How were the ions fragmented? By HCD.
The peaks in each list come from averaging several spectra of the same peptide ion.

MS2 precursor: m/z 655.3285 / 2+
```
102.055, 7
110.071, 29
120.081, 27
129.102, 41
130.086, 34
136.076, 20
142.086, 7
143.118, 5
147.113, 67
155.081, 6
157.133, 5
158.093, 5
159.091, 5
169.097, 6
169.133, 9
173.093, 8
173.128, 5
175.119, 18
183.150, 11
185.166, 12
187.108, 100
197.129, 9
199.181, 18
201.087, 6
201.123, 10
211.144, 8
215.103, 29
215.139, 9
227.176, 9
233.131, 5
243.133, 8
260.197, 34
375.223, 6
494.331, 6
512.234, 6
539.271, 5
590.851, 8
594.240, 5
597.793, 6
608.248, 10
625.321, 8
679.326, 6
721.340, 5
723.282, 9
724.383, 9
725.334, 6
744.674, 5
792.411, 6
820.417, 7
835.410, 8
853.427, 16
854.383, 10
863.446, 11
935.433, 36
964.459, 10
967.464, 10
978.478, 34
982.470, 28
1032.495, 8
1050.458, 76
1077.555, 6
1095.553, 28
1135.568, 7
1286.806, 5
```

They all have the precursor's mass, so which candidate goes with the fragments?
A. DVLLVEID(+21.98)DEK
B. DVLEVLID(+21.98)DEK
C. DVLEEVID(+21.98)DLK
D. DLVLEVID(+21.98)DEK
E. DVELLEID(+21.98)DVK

C fits best. Matched b and y ion counts: 5 for A, 6 for B, 12 for C, 3 for D and 5 for E.

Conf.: 0.99
Explained peaks:
E immonium	102.055
y1-18	129.102
y1-17	130.086
y1	147.113
a2	187.108
b2	215.103
internal-LE-28	215.139
internal-LE	243.133
y2	260.197
y3	375.223
y4	512.234
y9-18^2+	539.271
y5	625.321
y6	724.383
y7-18	835.410
y7	853.427
b8	935.433
y8-18	964.459
y8	982.470
b9	1050.458
y9	1095.553